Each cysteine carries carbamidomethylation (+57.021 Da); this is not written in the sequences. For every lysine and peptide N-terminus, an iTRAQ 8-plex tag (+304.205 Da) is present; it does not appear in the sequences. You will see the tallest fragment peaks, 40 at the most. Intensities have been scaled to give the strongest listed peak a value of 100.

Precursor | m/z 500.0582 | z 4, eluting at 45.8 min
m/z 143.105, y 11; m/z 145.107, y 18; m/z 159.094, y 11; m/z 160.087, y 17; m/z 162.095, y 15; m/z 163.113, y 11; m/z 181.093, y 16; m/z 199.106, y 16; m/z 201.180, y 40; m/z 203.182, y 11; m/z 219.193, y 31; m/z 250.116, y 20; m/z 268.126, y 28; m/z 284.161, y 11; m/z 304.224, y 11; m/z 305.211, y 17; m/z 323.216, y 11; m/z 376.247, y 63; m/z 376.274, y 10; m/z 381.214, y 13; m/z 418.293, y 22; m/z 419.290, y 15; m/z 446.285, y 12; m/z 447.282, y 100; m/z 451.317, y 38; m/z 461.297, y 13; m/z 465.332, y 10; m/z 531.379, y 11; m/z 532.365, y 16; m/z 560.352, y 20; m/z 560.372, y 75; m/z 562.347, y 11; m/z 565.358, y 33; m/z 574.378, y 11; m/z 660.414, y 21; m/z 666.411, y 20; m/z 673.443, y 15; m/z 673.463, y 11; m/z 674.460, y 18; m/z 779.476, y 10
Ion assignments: 199.106 = internal PT | 305.211 = cleaved tag | 376.247 = b1+ | 419.290 = a2+ | 447.282 = b2+ | 451.317 = y1+ | 560.372 = b3+ | 565.358 = y2+ | 666.411 = y3+ | 673.463 = b4+
Top hit: AAILPTSIFLTNK
Match probability: 0.99
Alternative assignments: none found
Modified residues: only the fixed ones; Protein: Protein arginine N-methyltransferase 5 (Prmt5, Q8CIG8); Neutral mass: 1996.204 Da; Stretches of unproven order: P5-L10

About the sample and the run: The sample material stems from Mus musculus. Recorded for this sample: material: cultured fibroblast cells; time: 24 h treatment; medium: DMEM with 10% fetal bovine serum; mixed in run: normal NIH-3T3 and Ras-transformed NIH-3T3 cells treated with vehicle (DMSO), geldanamycin, PU-H71 or pochoxime A. Cleavage enzyme: trypsin. The instrument was TripleTOF 5600.